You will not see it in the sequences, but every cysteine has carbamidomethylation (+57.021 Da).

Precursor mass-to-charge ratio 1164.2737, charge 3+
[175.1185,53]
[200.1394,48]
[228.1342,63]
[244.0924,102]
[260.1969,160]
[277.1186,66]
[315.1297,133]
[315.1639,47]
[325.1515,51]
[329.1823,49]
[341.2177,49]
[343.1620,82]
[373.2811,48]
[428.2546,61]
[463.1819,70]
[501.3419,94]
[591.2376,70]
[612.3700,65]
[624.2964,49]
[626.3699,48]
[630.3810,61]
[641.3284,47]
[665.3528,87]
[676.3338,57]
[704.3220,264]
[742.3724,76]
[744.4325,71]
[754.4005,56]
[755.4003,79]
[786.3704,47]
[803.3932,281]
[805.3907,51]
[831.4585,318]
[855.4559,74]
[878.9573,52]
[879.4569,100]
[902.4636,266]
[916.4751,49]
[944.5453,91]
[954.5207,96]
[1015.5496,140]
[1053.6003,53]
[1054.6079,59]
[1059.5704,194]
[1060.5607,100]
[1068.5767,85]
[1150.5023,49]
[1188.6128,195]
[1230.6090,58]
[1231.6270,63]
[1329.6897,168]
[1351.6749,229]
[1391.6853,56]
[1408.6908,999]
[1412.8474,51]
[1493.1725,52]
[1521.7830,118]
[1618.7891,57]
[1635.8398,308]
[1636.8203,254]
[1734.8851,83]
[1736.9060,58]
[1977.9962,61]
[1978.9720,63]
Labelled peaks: int QV-CO = 200.1394, int QV = 228.1342, int NE = 244.0924, y2 = 260.1969, b2 = 277.1186, int GEQ = 315.1297, int SQV = 315.1639, int NEV-H2O = 325.1515, int LSQ = 329.1823, int QIV = 341.2177, int NEV = 343.1620, y3 = 373.2811, b4 = 463.1819, y4 = 501.3419, b5 = 591.2376, y5-H2O = 612.3700, y5 = 630.3810, y11²⁺ = 676.3338, b6 = 704.3220, y6 = 744.4325, b7-NH3 = 786.3704, b7 = 803.3932, y7 = 831.4585, b8 = 902.4636, y8 = 944.5453, b9 = 1015.5496, y9 = 1059.5704, y10 = 1188.6128, b12 = 1329.6897, y11 = 1351.6749, y12-NH3 = 1391.6853, y12 = 1408.6908, y13 = 1521.7830, y14-NH3 = 1618.7891, y14 = 1635.8398, y15 = 1734.8851, y17 = 1977.9962
Best candidate: FEGEQIVVLSQVLANEVNIGYEDISNEQILK
Probability correct: 0.99
Chemical formula: C155H248N38O53 | Mass error: +3.3 ppm | Share of listed intensity explained: 73% | Cleavages seen: 23 of 30 | Precursor neutral mass: 3489.799 Da

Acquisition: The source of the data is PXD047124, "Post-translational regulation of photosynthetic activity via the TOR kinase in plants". organism=Nicotiana benthamiana. Sample details: material: leaf; treatment: biotin labelling; time: 30 min; extract: streptavidin enrichment of biotinylated proteins. Proteins were cut into peptides with trypsin. Spectra from Q Exactive, fragmentation method HCD.